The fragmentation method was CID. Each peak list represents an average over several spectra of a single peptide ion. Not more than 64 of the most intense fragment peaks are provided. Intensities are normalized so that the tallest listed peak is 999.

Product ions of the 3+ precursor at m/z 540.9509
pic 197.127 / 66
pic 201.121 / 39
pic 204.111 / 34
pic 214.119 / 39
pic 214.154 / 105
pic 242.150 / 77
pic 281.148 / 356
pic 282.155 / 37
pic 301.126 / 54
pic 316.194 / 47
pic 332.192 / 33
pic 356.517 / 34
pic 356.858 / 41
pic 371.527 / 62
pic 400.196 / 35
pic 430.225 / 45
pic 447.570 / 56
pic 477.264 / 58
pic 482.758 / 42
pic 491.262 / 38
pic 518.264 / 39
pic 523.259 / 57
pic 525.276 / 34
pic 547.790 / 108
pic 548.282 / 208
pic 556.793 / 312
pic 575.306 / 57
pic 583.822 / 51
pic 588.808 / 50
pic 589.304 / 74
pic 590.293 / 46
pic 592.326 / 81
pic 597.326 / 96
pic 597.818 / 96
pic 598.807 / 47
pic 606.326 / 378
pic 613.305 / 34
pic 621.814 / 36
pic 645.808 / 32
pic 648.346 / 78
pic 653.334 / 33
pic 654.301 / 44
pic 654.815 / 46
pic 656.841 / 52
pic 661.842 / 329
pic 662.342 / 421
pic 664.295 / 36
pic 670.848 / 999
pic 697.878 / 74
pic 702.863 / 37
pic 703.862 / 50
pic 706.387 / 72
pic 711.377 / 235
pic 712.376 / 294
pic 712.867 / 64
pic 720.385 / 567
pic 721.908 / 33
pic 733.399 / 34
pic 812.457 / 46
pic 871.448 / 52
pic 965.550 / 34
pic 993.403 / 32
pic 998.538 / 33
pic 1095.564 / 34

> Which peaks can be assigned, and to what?
214.119  int(NV)
214.154  a2
242.150  b2
281.148  y2
282.155  y2 M+1
301.126  int(WN)
400.196  int(WNV)
547.790  b9-H2O 2+
548.282  b9-NH3 2+
556.793  b9 2+
597.326  b10-H2O 2+
597.818  b10-NH3 2+
606.326  b10 2+
661.842  b11-H2O 2+
662.342  b11-H2O 2+ M+1
670.848  b11 2+
711.377  b12-H2O 2+
720.385  b12 2+
812.457  b7
998.538  b8

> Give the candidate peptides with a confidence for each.
QLKKGEQWNVEVY
Reliability: 99%
Next best: none

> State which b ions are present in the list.
b2, b7, b8, b9, b10, b11 and b12.